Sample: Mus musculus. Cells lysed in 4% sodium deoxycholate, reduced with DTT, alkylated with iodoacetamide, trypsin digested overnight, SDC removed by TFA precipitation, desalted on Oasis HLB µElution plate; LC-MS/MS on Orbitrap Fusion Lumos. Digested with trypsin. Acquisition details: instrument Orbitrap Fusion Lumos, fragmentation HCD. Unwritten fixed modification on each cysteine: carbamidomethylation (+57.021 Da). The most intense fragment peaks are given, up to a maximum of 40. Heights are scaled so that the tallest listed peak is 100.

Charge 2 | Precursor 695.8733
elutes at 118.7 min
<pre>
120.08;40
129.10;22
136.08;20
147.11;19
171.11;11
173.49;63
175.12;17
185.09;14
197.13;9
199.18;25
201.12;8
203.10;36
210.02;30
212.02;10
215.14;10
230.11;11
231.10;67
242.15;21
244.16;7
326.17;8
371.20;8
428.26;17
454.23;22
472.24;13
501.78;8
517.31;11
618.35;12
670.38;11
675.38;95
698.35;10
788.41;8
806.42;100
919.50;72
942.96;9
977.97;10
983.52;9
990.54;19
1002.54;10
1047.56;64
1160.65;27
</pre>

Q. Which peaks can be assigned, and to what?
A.
175.12 y1
517.31 y4
618.35 y5
675.38 y6
806.42 y7
919.50 y8
990.54 y9
1047.56 y10
1160.65 y11
231.10 b2
472.24 b5
788.41 y7-18
326.17 b3-18
454.23 b5-18
698.35 b7-18
203.10 a2
171.11 internal LG
197.13 internal TL-18
215.14 internal TL
242.15 internal LQ
371.20 internal ELGA

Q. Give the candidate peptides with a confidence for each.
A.
* TELGALMGTTLQR (99%)